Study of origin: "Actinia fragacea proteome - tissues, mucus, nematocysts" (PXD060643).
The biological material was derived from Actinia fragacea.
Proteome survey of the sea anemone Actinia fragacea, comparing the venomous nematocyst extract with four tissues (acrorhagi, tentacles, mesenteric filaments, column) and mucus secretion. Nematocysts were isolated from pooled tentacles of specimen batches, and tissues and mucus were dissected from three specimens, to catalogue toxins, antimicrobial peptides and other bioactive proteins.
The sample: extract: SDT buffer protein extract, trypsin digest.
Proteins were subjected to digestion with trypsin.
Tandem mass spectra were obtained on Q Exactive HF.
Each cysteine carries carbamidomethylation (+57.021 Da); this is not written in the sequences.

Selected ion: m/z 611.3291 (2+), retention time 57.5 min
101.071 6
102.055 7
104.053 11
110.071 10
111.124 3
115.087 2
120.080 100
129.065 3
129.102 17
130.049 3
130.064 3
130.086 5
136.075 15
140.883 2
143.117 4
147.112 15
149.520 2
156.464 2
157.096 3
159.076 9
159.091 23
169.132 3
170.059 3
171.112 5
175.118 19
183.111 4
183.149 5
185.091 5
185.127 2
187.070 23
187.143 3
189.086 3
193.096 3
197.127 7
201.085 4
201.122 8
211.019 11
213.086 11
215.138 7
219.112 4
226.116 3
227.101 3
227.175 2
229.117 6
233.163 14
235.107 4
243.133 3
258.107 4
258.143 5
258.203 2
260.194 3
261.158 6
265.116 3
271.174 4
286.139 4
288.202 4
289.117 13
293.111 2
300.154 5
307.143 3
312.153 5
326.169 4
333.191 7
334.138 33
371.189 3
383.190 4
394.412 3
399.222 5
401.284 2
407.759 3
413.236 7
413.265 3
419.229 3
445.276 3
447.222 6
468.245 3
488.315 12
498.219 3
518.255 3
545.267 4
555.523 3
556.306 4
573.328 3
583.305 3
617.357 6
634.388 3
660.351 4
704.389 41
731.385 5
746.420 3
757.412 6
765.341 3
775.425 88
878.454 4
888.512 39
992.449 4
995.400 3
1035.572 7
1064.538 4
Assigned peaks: {"y1 +R": 175.118, "y2 +I": 288.202, "y3 +L": 401.284, "y4 +S": 488.315, "y5 +E": 617.357, "y6 +S": 704.389, "y7 +A": 775.425, "y8 +L": 888.512, "y9 +F": 1035.572, "b2 +DA": 187.070, "b3 +F": 334.138, "b4 +L": 447.222, "b5 +A": 518.255, "y2-NH3": 271.174, "y7-H2O": 757.412, "a2": 159.076, "a4": 419.229, "int. SL-H2O": 183.111, "int. LA": 185.127, "int. SL": 201.122, "int. AF": 219.112, "int. LI": 227.175, "int. FL-CO": 233.163, "int. FL": 261.158, "imm. E": 102.055, "imm. F": 120.080}
Assignment: DAFLASESLIR
Estimated confidence: very high, 99%
Mods: none | Formula: C54H88N14O18 | Mass error: +2.9 ppm | Explained intensity: 55% | Cleavages seen: 9 of 10 | Protein match: Ribosomal protein (LOC116298102, A0A6P8IAQ9) | Location: 107-117 | Cleavage: one end was not made by the enzyme